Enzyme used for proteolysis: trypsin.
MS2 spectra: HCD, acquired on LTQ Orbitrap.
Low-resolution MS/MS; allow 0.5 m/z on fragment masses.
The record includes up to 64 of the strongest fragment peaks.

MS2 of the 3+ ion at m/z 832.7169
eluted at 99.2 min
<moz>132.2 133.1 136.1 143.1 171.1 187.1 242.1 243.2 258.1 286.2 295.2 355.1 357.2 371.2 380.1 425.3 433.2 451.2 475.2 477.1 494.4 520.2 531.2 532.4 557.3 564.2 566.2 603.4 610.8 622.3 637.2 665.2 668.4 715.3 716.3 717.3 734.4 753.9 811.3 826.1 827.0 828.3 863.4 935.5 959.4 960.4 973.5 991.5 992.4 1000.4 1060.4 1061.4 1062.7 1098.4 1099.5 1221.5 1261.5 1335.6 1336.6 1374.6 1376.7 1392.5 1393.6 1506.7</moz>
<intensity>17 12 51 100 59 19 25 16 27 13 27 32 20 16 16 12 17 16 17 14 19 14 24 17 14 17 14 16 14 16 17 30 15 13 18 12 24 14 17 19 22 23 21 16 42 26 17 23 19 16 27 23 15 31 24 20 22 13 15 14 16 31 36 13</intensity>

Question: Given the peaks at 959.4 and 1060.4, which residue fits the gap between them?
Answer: Gap of 101.0 observed, consistent with residue mass 101.0 for threonine (T).

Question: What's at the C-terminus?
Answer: L/I, that is, leucine or isoleucine.

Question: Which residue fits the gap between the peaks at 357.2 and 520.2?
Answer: The gap equals 163.0 and corresponds to tyrosine (Y), which has a residue mass of 163.1.

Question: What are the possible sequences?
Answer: AVADYTLEQIGDC[Carbamidomethyl]TGNQEHVYL (prob. 0.99)

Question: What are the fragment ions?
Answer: 143.1 a2, 171.1 b2, 136.1 Y immonium, 959.4 y8, 1392.5 y12, 295.2 y2, 1060.4 y9, 960.4 y8 isotope, 242.1 b3, 734.4 b7, 531.2 y4, 991.5 b9, 1061.4 y9 isotope, 827.0 precursor-H2O³⁺, 863.4 b8, 357.2 b4, 716.3 b7-H2O, 132.2 y1, 668.4 y11²⁺, 1374.6 y12-H2O, 520.2 b5, 610.8 y10²⁺, 1335.6 y11

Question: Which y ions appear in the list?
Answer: y1, y2, y4, y8, y9, y10, y11 and y12.

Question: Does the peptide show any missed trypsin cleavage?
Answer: There are none.

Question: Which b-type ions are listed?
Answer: b2, b3, b4, b5, b7, b8 and b9.